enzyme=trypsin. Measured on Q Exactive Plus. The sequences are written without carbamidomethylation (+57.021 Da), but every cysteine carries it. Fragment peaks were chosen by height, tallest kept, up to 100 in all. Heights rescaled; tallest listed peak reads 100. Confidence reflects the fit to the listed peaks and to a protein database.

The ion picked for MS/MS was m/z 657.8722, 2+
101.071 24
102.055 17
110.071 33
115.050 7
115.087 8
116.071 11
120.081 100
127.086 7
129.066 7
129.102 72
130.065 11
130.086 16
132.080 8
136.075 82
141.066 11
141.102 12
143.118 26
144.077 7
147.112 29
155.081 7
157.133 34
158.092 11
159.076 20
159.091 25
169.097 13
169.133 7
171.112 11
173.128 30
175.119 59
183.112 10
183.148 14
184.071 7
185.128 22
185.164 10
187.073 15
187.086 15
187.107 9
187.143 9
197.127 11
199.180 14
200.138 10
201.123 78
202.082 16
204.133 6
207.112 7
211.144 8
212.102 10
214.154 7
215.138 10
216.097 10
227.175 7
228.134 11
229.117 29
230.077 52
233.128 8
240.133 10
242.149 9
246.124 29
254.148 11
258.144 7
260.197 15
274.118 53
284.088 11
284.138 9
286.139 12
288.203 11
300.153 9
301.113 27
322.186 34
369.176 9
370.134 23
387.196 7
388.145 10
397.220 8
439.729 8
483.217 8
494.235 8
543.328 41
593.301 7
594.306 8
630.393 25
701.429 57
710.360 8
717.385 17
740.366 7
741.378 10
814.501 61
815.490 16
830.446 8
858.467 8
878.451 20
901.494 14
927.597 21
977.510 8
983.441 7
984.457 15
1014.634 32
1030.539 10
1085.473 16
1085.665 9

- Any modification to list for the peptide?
  The answer is no.

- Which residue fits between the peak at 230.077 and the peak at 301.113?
  Subtraction gives 71.036, which matches the residue mass of alanine (A) (71.037).

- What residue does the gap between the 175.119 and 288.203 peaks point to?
  The difference is 113.084, which corresponds to leucine or isoleucine (L/I), residue mass 113.084.

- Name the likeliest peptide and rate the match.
  1. NDASLLATQLLR	99%

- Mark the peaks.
  101.071 immonium Q, 158.092 y_1-NH3+, 175.119 y_1+, 202.082 a_2+, 230.077 b_2+, 284.088 b_3-NH3+, 288.203 y_2+, 301.113 b_3+, 370.134 b_4-H2O+, 388.145 b_4+, 483.217 b_5-H2O+, 630.393 y_5+, 701.429 y_6+, 927.597 y_8+, 1014.634 y_9+, 1085.665 y_10+

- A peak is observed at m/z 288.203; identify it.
  The identity of the m/z 288.203 peak is y_2+: the last 2 residues (LR), charge 1+.